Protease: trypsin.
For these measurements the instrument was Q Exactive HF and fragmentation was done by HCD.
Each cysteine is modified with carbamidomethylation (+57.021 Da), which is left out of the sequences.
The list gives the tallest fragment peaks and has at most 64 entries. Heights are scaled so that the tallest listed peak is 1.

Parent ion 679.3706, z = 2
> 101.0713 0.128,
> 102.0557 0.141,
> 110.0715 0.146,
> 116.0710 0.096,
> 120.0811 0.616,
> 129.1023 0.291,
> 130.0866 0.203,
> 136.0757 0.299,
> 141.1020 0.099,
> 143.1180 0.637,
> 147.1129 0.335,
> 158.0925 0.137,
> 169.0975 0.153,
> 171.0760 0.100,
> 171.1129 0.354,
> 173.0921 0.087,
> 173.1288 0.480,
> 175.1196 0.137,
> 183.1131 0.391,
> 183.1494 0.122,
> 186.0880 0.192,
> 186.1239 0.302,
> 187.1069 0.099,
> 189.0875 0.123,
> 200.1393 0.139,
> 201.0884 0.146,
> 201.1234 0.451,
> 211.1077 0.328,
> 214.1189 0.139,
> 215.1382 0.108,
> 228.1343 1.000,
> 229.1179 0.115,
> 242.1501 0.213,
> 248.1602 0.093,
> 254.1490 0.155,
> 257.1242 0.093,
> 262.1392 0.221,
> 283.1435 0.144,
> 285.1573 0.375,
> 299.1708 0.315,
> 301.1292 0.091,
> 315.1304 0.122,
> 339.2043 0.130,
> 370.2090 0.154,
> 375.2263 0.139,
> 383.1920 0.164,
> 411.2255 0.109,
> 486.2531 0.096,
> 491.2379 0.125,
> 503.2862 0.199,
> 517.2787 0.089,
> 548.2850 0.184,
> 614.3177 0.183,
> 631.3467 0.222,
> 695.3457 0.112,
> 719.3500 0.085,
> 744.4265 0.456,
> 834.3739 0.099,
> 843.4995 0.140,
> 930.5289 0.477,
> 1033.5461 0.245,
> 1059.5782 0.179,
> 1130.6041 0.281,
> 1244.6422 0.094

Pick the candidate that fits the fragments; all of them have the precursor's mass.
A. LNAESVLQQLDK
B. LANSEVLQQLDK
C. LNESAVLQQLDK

The answer is A. b and y ions that find a matching peak: 14 for A, 11 for B and 11 for C.

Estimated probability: 0.99
Peaks accounted for: y1 147.11 | y2 262.14 | y3 375.23 | y4 503.29 | y5 631.35 | y6 744.43 | y7 843.50 | y8 930.53 | y9 1059.58 | y10 1130.60 | y11 1244.64 | b2 228.13 | b3 299.17 | b6 614.32 | y1-H2O 129.10 | y1-NH3 130.09 | y4-NH3 486.25 | b2-NH3 211.11 | a2 200.14 | internal NAE 315.13 | internal LQQ 370.21 | Q immonium 101.07 | E immonium 102.06